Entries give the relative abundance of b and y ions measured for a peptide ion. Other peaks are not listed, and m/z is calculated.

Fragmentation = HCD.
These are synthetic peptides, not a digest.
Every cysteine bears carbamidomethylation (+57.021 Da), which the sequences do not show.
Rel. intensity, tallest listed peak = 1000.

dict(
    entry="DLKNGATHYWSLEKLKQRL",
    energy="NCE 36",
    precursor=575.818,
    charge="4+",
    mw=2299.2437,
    peaks={
    544.357: (1000, "y4"),
    650.890: (951, "y10++"),
    648.687: (829, "y16+++"),
    732.422: (756, "y11++"),
    557.851: (659, "y9++"),
    657.441: (610, "y5"),
    691.385: (610, "y17+++"),
    416.262: (512, "y3"),
    393.271: (415, "y6++"),
    419.214: (366, "b8++"),
    534.303: (342, "y12+++"),
    610.672: (342, "y15+++"),
    132.102: (317, "y1"),
    329.224: (268, "y5++"),
    229.118: (244, "b2"),
    785.536: (219, "y6"),
    700.362: (171, "b7"),
    800.952: (171, "y12++"),
    500.746: (146, "b9++"),
    514.335: (146, "y8++"),
    567.986: (146, "y13+++"),
    851.475: (146, "y13++"),
    914.578: (146, "y7"),
    272.682: (122, "y4++"),
    457.793: (122, "y7++"),
    972.526: (122, "y16++"),
    1114.694: (122, "y9"),
    471.256: (98, "b4"),
    586.305: (98, "b15+++"),
    599.315: (98, "b6"),
    288.203: (73, "y2"),
    488.617: (73, "y11+++"),
    528.278: (73, "b5"),
    837.421: (73, "b8"),
    1027.662: (73, "y8"),
    357.213: (49, "b3"),
    593.786: (49, "b10++"),
    591.665: (24, "y14+++"),
    1300.774: (24, "y10")
}
)

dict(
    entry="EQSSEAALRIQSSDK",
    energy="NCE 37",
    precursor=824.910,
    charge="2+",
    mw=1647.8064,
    peaks={
    1391.713: (1000, "y13"),
    1088.606: (946, "y10"),
    258.108: (676, "b2"),
    436.204: (676, "y4"),
    816.373: (676, "b8"),
    147.113: (595, "y1"),
    1217.648: (459, "y11"),
    1304.680: (432, "y12"),
    262.140: (406, "y2"),
    833.448: (378, "y7"),
    349.172: (351, "y3"),
    946.532: (351, "y8"),
    677.346: (162, "y6"),
    696.360: (162, "y13++"),
    972.474: (135, "b9"),
    652.844: (108, "y12++"),
    703.289: (108, "b7"),
    751.858: (108, "b14++"),
    760.389: (108, "y14++"),
    1085.559: (81, "b10")
}
)

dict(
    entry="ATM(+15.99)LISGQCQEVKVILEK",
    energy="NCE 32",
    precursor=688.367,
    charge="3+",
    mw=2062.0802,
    peaks={
    759.403: (1000, "y13++"),
    815.945: (509, "y14++"),
    320.127: (421, "b3"),
    147.113: (404, "y1"),
    433.212: (316, "b4"),
    389.239: (298, "y3"),
    715.887: (281, "y12++"),
    872.487: (228, "y15++"),
    276.155: (211, "y2"),
    502.324: (158, "y4"),
    729.487: (140, "y6"),
    173.092: (123, "b2"),
    623.347: (123, "y10++"),
    601.392: (105, "y5"),
    957.598: (105, "y8"),
    1245.687: (105, "y10"),
    546.296: (70, "b5"),
    687.376: (70, "y11++"),
    828.555: (70, "y7"),
    1085.656: (70, "y9"),
    1517.799: (70, "y13"),
    633.328: (53, "b6"),
    946.005: (53, "y16++"),
    1430.767: (18, "y12")
}
)

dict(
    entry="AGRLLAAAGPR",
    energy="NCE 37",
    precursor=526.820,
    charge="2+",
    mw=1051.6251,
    peaks={
    542.305: (1000, "y6"),
    655.389: (850, "y7"),
    768.473: (740, "y8"),
    781.468: (630, "b9"),
    285.167: (480, "b3"),
    471.267: (400, "y5"),
    724.446: (400, "b8"),
    653.409: (350, "b7"),
    175.119: (290, "y1"),
    400.230: (190, "y4"),
    582.372: (180, "b6"),
    129.066: (170, "b2"),
    329.193: (160, "y3"),
    511.335: (100, "b5"),
    462.791: (90, "y9++"),
    272.172: (80, "y2"),
    398.251: (70, "b4"),
    491.301: (70, "y10++"),
    878.521: (60, "b10"),
    327.208: (50, "b7++"),
    362.727: (20, "b8++")
}
)

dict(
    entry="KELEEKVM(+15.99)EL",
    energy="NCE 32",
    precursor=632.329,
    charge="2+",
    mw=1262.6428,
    peaks={
    1006.513: (1000, "y8"),
    1135.555: (595, "y9"),
    893.428: (541, "y7"),
    856.477: (514, "b7"),
    258.145: (460, "b2"),
    764.386: (460, "y6"),
    408.180: (405, "y3"),
    635.343: (378, "y5"),
    500.271: (351, "b4"),
    629.314: (351, "b5"),
    371.229: (324, "b3"),
    757.409: (324, "b6"),
    566.781: (243, "b9++"),
    1003.513: (162, "b8"),
    502.260: (135, "b8++"),
    132.102: (108, "y1"),
    507.248: (108, "y4"),
    261.145: (81, "y2")
}
)